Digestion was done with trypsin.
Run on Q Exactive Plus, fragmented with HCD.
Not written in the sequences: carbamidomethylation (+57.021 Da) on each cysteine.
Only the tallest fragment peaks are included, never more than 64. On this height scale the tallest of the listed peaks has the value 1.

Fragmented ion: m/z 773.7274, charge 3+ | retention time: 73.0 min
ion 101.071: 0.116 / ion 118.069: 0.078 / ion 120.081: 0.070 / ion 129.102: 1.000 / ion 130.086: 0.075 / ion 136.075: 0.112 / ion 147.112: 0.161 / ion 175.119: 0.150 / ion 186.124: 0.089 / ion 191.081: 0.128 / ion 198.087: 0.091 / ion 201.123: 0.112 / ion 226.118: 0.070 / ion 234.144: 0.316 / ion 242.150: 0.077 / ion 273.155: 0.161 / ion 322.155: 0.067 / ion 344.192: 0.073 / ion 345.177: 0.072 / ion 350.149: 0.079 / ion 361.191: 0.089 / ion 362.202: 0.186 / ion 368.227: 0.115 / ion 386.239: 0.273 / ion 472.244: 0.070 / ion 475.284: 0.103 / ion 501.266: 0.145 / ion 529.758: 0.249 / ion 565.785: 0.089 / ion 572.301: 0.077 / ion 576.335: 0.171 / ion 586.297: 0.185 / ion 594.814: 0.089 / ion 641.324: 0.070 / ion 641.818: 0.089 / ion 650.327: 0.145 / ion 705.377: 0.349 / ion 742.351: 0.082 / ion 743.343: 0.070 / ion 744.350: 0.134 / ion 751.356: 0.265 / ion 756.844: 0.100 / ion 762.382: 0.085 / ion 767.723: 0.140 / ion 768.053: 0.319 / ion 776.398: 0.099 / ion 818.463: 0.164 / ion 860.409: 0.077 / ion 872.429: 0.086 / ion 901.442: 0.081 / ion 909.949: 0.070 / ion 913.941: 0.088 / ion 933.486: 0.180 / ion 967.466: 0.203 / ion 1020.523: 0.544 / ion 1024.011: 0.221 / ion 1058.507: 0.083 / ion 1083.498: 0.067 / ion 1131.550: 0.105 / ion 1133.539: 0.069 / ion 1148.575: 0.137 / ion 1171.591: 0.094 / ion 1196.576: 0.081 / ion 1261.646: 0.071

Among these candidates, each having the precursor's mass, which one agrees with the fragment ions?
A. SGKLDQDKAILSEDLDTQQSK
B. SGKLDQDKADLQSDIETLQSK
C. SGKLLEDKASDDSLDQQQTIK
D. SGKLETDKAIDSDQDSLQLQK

B; SGKLDQDKADLQSDIETLQSK. Counting the matched b and y ions gives 11 for A, 24 for B, 5 for C and 5 for D.

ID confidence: confident, 99%
Annotated peaks: 129.102 is y1-H2O, 1020.523 is y9, 705.377 is y6, 768.053 is parent-NH3+++, 234.144 is y2, 386.239 is b4, 751.356 is b14++, 529.758 is b10++, 1024.011 is y18++, 967.466 is y17++, 362.202 is y3, 586.297 is b11++, 933.486 is y8, 576.335 is y5, 818.463 is y7, 273.155 is b3, 147.112 is y1, 650.327 is b12++, 501.266 is b5, 767.723 is parent-H2O+++, 1148.575 is y10, 744.350 is b7, 101.071 is imm. Q, 368.227 is b4-H2O, 1131.550 is y10-NH3, 475.284 is y4, 1171.591 is b11, 565.785 is y10-H2O++, 186.124 is internal GK, 641.818 is b12-NH3++, 913.941 is b17-H2O++, 1058.507 is b10, 742.351 is b14-H2O++, 901.442 is y16-NH3++, 242.150 is internal LQ, 130.086 is y1-NH3, 344.192 is y3-H2O, 345.177 is y3-NH3, 909.949 is y16++, 472.244 is b9++, 641.324 is b12-H2O++